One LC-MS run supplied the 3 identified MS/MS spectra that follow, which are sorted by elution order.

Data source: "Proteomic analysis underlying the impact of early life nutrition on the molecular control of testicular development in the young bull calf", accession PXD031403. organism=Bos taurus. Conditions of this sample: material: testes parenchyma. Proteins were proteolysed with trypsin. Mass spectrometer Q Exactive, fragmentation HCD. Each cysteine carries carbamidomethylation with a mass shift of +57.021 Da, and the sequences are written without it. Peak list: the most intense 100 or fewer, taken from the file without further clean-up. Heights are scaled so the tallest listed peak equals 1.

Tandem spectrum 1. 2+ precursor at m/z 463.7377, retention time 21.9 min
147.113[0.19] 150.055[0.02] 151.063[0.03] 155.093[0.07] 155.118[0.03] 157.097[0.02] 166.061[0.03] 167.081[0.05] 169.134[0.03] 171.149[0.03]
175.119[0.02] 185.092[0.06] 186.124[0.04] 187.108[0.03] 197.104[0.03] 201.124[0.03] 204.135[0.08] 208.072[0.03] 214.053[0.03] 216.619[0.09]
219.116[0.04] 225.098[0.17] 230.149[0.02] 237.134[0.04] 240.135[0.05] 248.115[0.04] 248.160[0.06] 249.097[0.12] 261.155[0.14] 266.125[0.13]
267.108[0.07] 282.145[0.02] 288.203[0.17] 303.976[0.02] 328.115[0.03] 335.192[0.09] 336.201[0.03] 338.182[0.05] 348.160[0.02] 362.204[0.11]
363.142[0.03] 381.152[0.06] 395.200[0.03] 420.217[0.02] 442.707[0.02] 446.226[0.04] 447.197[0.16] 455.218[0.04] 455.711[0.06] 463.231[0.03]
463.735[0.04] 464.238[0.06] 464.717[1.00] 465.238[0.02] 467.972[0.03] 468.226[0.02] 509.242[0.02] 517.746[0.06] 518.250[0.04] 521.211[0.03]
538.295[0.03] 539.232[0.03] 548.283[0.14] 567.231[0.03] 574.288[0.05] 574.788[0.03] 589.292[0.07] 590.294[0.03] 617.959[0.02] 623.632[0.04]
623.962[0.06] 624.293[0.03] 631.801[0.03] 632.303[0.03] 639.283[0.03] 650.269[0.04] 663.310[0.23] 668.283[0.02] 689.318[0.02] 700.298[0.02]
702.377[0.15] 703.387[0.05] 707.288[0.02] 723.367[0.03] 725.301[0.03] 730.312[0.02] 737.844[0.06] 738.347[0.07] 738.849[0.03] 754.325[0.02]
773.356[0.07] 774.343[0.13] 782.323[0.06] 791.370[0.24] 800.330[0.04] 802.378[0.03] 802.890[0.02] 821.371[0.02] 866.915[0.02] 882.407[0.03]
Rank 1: SHLEGDLR
ID confidence: probable
PTMs: none | Precursor mass error: -1.0 ppm | Neutral mass: 925.461 Da
Matched peaks: 288.203 y2+; 225.098 b2+; 702.377 y6+; 589.292 y5+; 338.182 b3+; 703.387 y6+ M+1; 463.735 prec++; 197.104 a2+; 590.294 y5+ M+1; 175.119 y1+

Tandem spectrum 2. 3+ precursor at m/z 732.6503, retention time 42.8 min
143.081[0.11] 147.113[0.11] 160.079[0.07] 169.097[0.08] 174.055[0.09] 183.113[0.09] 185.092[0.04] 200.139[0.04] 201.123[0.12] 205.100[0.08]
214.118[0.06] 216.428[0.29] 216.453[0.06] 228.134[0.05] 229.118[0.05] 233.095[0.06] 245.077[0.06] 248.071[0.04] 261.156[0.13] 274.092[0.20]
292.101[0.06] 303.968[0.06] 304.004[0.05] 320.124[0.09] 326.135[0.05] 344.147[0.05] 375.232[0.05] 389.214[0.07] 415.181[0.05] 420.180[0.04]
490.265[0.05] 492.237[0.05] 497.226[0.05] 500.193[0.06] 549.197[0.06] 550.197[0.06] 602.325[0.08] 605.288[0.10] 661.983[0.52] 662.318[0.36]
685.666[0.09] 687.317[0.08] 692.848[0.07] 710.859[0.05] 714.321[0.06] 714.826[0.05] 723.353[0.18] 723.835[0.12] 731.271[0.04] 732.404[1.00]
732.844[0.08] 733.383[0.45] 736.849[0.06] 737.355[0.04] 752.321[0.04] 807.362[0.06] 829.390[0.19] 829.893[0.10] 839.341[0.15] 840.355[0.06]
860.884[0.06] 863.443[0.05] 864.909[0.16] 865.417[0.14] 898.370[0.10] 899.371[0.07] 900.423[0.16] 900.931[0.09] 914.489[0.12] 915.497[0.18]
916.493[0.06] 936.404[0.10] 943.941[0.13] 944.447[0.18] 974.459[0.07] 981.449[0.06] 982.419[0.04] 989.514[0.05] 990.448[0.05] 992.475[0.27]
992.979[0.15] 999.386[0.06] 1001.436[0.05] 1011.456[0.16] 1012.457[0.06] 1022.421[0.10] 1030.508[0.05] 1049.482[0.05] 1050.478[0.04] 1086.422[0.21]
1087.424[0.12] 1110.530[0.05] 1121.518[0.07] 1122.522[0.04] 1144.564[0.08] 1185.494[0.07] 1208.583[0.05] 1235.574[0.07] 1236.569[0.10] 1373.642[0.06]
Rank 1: MTVDEHGQLVSCSM(+15.99)DDTVR
ID confidence: secure
PTMs: oxidation on M14 | Precursor mass error: -0.1 ppm | Neutral mass: 2194.929 Da
Matched peaks: 1086.422 y9+; 1011.456 b9+; 839.341 y7+; 1087.424 y9+ M+1; 605.288 y5+; 898.370 b8+; 1022.421 y9-CH4SO+; 205.100 a2+; 1185.494 y10+; 899.371 b8+ M+1; 1012.457 b9+ M+1; 233.095 b2+; 500.193 y8++; 999.386 y8+; 1110.530 b10+; 375.232 y3+; 490.265 y4+; 497.226 b9-H2O++; 982.419 y17++; 420.180 y7++; 752.321 y6+

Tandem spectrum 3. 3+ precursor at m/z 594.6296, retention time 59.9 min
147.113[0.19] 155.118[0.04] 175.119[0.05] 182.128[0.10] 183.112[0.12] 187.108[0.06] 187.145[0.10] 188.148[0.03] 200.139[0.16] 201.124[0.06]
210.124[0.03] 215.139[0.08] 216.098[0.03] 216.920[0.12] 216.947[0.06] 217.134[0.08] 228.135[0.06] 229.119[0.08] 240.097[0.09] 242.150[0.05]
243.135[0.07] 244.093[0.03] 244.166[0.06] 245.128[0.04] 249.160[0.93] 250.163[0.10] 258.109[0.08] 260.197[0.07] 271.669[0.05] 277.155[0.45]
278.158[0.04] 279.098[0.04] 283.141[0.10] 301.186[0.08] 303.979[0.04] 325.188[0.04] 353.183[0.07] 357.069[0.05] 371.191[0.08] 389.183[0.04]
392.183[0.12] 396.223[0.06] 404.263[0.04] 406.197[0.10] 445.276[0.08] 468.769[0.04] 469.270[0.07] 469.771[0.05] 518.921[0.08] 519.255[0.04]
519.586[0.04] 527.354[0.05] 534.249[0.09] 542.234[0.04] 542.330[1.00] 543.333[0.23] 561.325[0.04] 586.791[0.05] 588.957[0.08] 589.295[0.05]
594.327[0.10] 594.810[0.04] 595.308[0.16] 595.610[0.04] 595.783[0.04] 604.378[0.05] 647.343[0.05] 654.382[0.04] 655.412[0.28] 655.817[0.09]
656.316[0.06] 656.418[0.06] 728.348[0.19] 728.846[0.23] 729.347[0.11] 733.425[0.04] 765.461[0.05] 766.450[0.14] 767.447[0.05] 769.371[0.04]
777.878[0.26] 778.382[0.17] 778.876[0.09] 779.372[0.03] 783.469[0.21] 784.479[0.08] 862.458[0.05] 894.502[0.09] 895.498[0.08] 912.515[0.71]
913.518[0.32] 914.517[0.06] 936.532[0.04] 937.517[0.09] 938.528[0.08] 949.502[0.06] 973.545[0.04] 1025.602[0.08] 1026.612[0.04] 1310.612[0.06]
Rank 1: QVPFTEMSEESITRK
ID confidence: probable
PTMs: none | Precursor mass error: +0.2 ppm | Neutral mass: 1780.867 Da
Matched peaks: 777.878 y13++; 147.113 y1+; 778.382 y13++ M+1; 200.139 a2+; 655.817 y11++; 518.921 y13+++; 588.957 prec-NH3+++; 949.502 y8+; 228.135 b2+; 1310.612 y11+; 656.316 y11++ M+1; 589.295 prec-NH3+++ M+1; 604.378 y5+; 862.458 y7+; 733.425 y6+; 519.255 y13+++ M+1; 404.263 y3+; 325.188 b3+; 519.586 y13+++ M+2; 769.371 y13-NH3++; 210.124 b2-H2O+
Likely also present: YLEQLPGQLK, 2+, precursor 594.84. Ions: 260.197 y2+; 277.155 b2+; 406.197 b3+; 445.276 y4+; 542.330 y5+; 647.343 b5+; 655.412 y6+; 783.469 y7+; 912.515 y8+; 1025.602 y9+